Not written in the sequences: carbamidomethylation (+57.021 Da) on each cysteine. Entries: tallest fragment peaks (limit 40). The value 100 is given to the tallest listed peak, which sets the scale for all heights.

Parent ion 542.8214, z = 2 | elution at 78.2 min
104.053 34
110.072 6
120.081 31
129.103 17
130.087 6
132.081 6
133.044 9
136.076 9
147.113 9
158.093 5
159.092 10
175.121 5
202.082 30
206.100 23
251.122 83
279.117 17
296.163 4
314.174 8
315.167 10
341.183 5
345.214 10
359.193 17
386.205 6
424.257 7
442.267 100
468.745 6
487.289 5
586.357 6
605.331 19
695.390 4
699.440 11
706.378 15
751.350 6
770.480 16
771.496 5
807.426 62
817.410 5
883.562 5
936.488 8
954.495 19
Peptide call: SNLALVKPDK, secure
Modified residues: none
Calculated monoisotopic mass: 1083.6288 Da
Mass error: -0.5 ppm
Intensity explained: 22%
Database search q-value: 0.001
Neutral mass: 1083.628 Da
Specificity: one end was not made by the enzyme
Order not fixed by the main ion series: S1-N2, P8-D9
Identified fragments:
147.113	y1
359.193	y3
487.289	y4
586.357	y5
699.440	y6
770.480	y7
883.562	y8
202.082	b2
315.167	b3
386.205	b4
129.103	y1-H2O
130.087	y1-NH3
341.183	y3-H2O

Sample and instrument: Recorded for this sample: organism: Gallus gallus; fraction: high-pH fraction 7. Protein cleavage by trypsin. Data were collected with HCD fragmentation on Q Exactive.